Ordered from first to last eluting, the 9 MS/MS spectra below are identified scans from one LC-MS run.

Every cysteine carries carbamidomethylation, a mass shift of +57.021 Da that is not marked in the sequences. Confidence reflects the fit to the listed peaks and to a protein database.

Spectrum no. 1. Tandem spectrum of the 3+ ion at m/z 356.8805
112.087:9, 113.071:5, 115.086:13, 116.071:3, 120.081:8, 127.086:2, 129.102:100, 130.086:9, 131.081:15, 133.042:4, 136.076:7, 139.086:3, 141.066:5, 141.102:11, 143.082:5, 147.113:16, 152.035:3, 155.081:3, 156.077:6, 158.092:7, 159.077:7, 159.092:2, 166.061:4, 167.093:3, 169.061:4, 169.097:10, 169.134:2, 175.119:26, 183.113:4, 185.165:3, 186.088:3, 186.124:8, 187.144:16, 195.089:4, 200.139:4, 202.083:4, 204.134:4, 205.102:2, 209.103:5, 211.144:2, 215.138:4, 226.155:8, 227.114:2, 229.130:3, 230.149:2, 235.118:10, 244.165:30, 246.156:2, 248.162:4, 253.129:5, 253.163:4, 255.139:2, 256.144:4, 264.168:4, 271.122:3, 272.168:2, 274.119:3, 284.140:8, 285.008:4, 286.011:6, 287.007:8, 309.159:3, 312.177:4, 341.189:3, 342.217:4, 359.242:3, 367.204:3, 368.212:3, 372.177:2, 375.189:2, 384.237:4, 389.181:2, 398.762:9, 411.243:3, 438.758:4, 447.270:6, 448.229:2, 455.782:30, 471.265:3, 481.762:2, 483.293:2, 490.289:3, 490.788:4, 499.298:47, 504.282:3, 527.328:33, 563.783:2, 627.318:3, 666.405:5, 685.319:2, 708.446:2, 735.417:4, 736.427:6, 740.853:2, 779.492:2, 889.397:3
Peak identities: 499.30 -> y9^2, 527.33 -> y5, 455.78 -> y8^2, 175.12 -> y1, 131.08 -> a2, 112.09 -> imm R-17, 398.76 -> y7^2, 159.08 -> b2, 158.09 -> y1-17, 447.27 -> y8-17^2, 666.41 -> y6-17, 141.07 -> b2-18, 438.76 -> b9-18^2, 342.22 -> y6^2, 490.79 -> y9-17^2, 264.17 -> y5^2, 384.24 -> internal-NLR, 359.24 -> y3, 490.29 -> y9-18^2, 229.13 -> y2-17, 471.27 -> internal-SNLR, 779.49 -> y7-17, 246.16 -> y2
Proposed sequence: ASNLRPALAR
Match confidence: secure
PTMs: none
Formula: C45H81N17O13
Theoretical neutral mass: 1067.6200 Da
Precursor error: -0.3 ppm
Matched intensity: 34%
Bonds covered: 8 of 9
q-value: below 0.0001

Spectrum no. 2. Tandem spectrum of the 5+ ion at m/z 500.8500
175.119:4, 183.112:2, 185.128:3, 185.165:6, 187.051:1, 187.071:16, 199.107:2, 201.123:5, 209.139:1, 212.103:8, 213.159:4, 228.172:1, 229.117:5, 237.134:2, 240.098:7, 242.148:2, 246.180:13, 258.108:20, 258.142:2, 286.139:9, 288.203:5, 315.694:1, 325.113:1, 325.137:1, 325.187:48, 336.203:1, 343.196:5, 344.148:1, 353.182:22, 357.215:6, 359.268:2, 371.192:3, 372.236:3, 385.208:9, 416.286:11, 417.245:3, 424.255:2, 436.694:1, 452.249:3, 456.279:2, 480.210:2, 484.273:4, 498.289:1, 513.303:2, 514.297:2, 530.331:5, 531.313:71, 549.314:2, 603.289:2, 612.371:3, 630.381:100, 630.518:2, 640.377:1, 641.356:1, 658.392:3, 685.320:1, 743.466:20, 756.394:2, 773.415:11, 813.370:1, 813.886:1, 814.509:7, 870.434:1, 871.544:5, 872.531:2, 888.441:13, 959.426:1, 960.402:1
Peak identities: 531.31 -> b5-18, 175.12 -> y1, 549.31 -> b5, 480.21 -> y8^2, 603.29 -> y10^2, 237.13 -> b2, 209.14 -> a2, 959.43 -> y8, 813.37 -> y14^2, 336.20 -> b3, 436.69 -> y7^2
Proposed sequence: HVVVNASAPTGVYFVSHDNHGHR
Match confidence: probable
PTMs: none
Formula: C110H162N36O32
Theoretical neutral mass: 2499.2156 Da
Precursor error: -0.8 ppm
Matched intensity: 17%
Bonds covered: 8 of 22
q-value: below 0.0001
Likely also present: EGAIVNGIVK (2+), giving 187.07 -> b2, 246.18 -> y2, 258.11 -> b3, 359.27 -> y3, 371.19 -> b4, 416.29 -> y4, 530.33 -> y5

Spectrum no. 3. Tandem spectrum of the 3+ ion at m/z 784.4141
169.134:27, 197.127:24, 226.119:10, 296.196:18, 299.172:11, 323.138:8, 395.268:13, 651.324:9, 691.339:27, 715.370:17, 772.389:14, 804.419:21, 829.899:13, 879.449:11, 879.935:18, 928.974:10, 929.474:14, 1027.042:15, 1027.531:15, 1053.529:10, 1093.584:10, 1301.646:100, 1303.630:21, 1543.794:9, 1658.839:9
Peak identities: 1301.65 -> y14, 169.13 -> internal-PV-28, 691.34 -> y7, 197.13 -> internal-PV, 804.42 -> y8, 296.20 -> internal-PVV, 715.37 -> y15^2, 1027.04 -> y21^2, 929.47 -> y19^2 isotope, 772.39 -> y16^2, 395.27 -> internal-PVVV, 829.90 -> y17^2, 299.17 -> b3, 879.45 -> y18^2, 928.97 -> y19^2, 1053.53 -> b22^2, 226.12 -> internal-QP, 1658.84 -> y17, 1543.79 -> y16, 651.32 -> y14^2
Proposed sequence: IGQPVVVDNKPGGNTAIGASETAR
Match confidence: probable
PTMs: none
Formula: C99H167N31O35
Theoretical neutral mass: 2350.2241 Da
Precursor error: -1.5 ppm
Matched intensity: 84%
Bonds covered: 10 of 23
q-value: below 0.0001

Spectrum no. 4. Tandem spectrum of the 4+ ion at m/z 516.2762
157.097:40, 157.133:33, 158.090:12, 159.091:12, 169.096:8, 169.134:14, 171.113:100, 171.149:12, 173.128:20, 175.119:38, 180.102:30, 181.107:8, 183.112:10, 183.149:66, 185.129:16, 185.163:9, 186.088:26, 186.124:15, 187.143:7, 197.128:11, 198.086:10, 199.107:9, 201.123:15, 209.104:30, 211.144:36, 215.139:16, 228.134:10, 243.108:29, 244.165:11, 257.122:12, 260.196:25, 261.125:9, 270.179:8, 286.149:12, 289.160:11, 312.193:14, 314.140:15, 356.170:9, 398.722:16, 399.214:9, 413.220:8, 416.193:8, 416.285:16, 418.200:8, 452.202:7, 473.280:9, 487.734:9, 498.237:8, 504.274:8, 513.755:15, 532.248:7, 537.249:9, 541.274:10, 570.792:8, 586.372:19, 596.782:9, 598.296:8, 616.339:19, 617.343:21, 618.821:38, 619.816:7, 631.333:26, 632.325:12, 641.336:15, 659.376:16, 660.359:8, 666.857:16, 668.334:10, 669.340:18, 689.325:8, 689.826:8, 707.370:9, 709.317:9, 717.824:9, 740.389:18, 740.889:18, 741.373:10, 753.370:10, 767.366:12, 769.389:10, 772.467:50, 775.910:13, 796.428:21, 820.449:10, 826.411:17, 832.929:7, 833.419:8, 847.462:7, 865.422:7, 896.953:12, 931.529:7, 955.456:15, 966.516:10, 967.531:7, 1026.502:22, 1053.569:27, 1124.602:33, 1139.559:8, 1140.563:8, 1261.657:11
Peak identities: 171.11 -> b2, 1124.60 -> y11, 243.11 -> internal-GAN, 1053.57 -> y10, 631.33 -> y12^2, 260.20 -> y2, 796.43 -> y7, 740.89 -> y14^2 isotope, 740.39 -> y14^2, 666.86 -> y13^2, 659.38 -> y6, 398.72 -> y7^2, 416.29 -> y4, 775.91 -> y15^2, 257.12 -> internal-ANA, 896.95 -> y18^2, 1261.66 -> y12, 228.13 -> internal-VGA, 356.17 -> internal-FAH, 598.30 -> y18^3, 270.18 -> b3, 832.93 -> y16^2
Proposed sequence: AVVGANAFAHASGIHQDGVLK
Match confidence: secure
PTMs: none
Formula: C91H144N28O27
Theoretical neutral mass: 2061.0756 Da
Precursor error: +0.1 ppm
Matched intensity: 28%
Bonds covered: 13 of 20
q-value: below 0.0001

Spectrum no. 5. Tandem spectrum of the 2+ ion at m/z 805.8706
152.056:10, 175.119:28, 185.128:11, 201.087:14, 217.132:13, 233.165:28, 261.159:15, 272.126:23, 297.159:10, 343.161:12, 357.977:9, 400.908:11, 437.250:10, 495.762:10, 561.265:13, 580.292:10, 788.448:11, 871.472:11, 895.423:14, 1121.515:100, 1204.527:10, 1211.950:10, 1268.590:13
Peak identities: 1121.52 -> y9, 175.12 -> y1, 272.13 -> b3, 895.42 -> y7, 201.09 -> internal-AE, 1268.59 -> y10, 561.27 -> y9^2, 343.16 -> b4
Proposed sequence: AAEAFPEAEDIYER
Match confidence: probable
PTMs: none
Formula: C71H103N17O26
Theoretical neutral mass: 1609.7260 Da
Precursor error: +0.4 ppm
Matched intensity: 55%
Bonds covered: 5 of 13
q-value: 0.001

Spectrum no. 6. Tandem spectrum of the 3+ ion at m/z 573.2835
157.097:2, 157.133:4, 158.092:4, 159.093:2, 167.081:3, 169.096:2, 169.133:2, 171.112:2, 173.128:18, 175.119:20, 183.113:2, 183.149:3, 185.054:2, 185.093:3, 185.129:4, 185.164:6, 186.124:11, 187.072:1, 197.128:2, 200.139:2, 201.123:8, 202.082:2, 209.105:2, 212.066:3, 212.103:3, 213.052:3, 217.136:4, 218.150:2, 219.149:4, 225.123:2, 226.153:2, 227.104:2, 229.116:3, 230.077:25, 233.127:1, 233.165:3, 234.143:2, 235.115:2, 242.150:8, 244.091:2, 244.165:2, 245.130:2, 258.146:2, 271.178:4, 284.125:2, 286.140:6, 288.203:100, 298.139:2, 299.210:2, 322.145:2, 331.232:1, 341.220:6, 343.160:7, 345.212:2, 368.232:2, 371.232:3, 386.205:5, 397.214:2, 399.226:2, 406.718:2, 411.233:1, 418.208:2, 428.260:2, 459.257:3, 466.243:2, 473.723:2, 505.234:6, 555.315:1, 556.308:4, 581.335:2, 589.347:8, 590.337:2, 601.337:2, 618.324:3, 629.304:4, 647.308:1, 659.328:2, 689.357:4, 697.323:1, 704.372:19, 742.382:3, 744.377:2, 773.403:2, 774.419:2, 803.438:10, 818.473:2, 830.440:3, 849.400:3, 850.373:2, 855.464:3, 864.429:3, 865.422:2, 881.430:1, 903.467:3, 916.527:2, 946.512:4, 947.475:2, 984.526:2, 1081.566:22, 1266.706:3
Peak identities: 175.12 -> y1, 505.23 -> y5, 629.30 -> y12-17^2, 157.13 -> a2, 158.09 -> y1-17, 689.36 -> y7, 185.13 -> b2, 849.40 -> y8, 618.32 -> y6, 473.72 -> y9^2, 659.33 -> b6, 418.21 -> y4
Proposed sequence: LAVCTNLPCALSGGER
Match confidence: probable
PTMs: only the fixed ones
Formula: C70H120N22O24S2
Theoretical neutral mass: 1716.8287 Da
Precursor error: -0.0 ppm
Matched intensity: 12%
Bonds covered: 9 of 15
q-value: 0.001

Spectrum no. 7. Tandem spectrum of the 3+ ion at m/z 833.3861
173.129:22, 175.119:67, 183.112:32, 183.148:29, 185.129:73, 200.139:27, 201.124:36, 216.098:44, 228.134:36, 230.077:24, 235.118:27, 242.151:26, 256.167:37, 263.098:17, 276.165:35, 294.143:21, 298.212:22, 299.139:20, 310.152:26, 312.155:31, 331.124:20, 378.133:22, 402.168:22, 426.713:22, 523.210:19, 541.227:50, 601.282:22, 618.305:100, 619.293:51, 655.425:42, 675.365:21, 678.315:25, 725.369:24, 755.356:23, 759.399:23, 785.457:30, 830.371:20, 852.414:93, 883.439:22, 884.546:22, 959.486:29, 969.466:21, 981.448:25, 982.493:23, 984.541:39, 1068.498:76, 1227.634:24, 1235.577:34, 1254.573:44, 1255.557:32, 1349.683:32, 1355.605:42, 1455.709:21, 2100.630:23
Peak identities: 618.31 -> y6, 852.41 -> y8, 1068.50 -> y10, 175.12 -> y1, 541.23 -> b5, 1254.57 -> y11, 1355.61 -> y12, 183.11 -> a2, 312.16 -> b3, 678.32 -> y12^2, 981.45 -> y9, 755.36 -> y7, 601.28 -> y6-17, 378.13 -> internal-DFD, 426.71 -> y8^2, 294.14 -> b3-18, 331.12 -> internal-TND, 523.21 -> b5-18
Proposed sequence: [Gln->pyro-Glu]-QVTNDFDIQVTWSEPHPTMGGR
Match confidence: probable
PTMs: cyclisation to pyroglutamate on the N-terminus
Formula: C109H160N30O36S
Theoretical neutral mass: 2497.1332 Da
Precursor error: +1.3 ppm
Matched intensity: 41%
Bonds covered: 10 of 21
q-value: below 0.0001

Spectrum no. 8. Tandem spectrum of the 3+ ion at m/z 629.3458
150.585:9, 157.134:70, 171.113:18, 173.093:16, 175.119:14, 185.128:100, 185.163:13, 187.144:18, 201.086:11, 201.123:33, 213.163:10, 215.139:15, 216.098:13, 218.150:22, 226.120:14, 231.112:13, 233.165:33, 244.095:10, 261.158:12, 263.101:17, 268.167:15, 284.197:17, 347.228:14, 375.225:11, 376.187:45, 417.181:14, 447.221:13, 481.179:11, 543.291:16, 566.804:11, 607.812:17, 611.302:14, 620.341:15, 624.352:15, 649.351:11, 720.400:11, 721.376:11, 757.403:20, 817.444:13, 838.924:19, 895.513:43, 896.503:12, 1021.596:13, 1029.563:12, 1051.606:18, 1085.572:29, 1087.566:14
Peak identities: 185.13 -> b2, 157.13 -> a2, 376.19 -> internal-LFD, 201.12 -> y2-17, 1085.57 -> y11, 218.15 -> y2, 757.40 -> y7, 543.29 -> y11^2, 620.34 -> y6, 447.22 -> internal-ALFD, 721.38 -> y14^2
Proposed sequence: LALFDIQGSLAHAAM[Oxidation]LAK
Match confidence: probable
PTMs: oxidation on M15
Formula: C85H140N22O24S
Theoretical neutral mass: 1885.0132 Da
Precursor error: +1.3 ppm
Matched intensity: 41%
Bonds covered: 6 of 17
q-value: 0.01

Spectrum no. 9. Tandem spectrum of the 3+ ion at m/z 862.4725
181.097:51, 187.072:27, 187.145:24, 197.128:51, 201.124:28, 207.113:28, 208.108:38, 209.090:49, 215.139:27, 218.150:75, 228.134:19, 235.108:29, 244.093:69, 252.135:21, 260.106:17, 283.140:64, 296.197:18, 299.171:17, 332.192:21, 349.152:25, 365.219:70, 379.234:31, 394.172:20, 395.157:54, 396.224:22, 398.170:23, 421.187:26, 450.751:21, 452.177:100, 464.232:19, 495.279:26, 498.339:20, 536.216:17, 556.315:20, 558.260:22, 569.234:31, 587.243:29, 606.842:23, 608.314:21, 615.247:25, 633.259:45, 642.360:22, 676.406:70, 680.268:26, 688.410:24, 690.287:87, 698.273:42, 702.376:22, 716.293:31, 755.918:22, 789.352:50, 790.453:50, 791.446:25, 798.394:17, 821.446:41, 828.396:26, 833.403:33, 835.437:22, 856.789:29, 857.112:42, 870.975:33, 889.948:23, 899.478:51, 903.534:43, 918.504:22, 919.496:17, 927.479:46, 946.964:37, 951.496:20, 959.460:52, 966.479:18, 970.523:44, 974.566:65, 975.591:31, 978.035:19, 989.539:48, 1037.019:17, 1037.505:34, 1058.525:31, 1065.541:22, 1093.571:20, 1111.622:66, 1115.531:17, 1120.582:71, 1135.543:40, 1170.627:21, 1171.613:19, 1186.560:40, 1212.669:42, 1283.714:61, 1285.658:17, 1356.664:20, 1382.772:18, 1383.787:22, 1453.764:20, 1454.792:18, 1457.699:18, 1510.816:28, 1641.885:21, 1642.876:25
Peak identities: 1120.58 -> b11, 899.48 -> y8, 989.54 -> b10, 970.52 -> y9, 856.79 -> precursor-17^3, 495.28 -> b10^2, 688.41 -> b7, 918.50 -> b9, 450.75 -> b9-18^2, 1170.63 -> y11
Proposed sequence: HGPLALVTEAMPVVTVAPNDALLEK
Match confidence: probable
PTMs: none
Formula: C116H193N29O35S
Theoretical neutral mass: 2584.3935 Da
Precursor error: +0.9 ppm
Matched intensity: 11%
Bonds covered: 7 of 24
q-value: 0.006

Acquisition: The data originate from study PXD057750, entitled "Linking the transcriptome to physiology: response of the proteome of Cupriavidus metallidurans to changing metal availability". Sample organism: Cupriavidus metallidurans CH34. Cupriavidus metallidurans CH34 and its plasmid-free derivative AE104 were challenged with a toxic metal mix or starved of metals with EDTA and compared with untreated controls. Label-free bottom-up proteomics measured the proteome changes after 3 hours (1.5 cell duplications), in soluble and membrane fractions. Sample details: medium: Tris-buffered mineral salt medium with sodium gluconate. For digestion, trypsin was used. Run on Orbitrap Exploris 480, fragmented with HCD.